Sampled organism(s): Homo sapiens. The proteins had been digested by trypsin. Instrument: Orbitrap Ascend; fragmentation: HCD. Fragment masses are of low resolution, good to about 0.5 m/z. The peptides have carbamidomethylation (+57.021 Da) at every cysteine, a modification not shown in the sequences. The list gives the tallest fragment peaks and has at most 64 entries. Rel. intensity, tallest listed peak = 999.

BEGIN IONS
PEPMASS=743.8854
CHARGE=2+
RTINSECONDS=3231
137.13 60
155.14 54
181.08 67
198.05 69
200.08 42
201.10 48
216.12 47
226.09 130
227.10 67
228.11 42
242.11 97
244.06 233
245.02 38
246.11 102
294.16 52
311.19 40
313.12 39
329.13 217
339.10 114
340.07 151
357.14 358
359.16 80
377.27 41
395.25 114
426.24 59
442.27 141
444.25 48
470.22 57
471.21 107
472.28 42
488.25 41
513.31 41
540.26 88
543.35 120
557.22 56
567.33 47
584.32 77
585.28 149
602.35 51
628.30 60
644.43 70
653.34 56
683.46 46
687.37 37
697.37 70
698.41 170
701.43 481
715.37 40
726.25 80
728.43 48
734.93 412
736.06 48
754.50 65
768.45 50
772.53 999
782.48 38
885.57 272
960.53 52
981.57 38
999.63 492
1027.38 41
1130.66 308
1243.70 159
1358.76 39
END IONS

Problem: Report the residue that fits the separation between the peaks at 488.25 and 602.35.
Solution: Gap of 114.10 observed, consistent with residue mass 114.04 for asparagine (N).

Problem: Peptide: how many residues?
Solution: Residue count: 14.

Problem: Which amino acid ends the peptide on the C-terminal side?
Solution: K (lysine).

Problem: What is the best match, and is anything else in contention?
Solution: QDLMNIAGTTLSSK[+8.0142] - very high, 99%

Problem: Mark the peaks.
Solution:
m/z 155.14: y1
m/z 242.11: y2
m/z 442.27: y4
m/z 543.35: y5
m/z 644.43: y6
m/z 701.43: y7
m/z 772.53: y8
m/z 885.57: y9
m/z 999.63: y10
m/z 1130.66: y11
m/z 1243.70: y12
m/z 1358.76: y13
m/z 244.06: b2
m/z 357.14: b3
m/z 488.25: b4
m/z 602.35: b5
m/z 715.37: b6
m/z 137.13: y1-H2O
m/z 311.19: y3-H2O
m/z 683.46: y7-H2O
m/z 754.50: y8-H2O
m/z 981.57: y10-H2O
m/z 226.09: b2-H2O
m/z 339.10: b3-H2O
m/z 340.07: b3-NH3
m/z 470.22: b4-H2O
m/z 471.21: b4-NH3
m/z 584.32: b5-H2O
m/z 585.28: b5-NH3
m/z 697.37: b6-H2O
m/z 698.41: b6-NH3
m/z 768.45: b7-H2O
m/z 216.12: a2
m/z 687.37: a6
m/z 329.13: y3 or a3
m/z 734.93: precursor-H2O²⁺
m/z 472.28: b4-NH3 iso1

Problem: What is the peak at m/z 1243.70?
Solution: The ion at m/z 1243.70 is y12, corresponding to the last 12 residues (LMNIAGTTLSSK), charge 1+.

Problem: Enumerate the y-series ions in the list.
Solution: y1, y2, y4, y5, y6, y7, y8, y9, y10, y11, y12 and y13.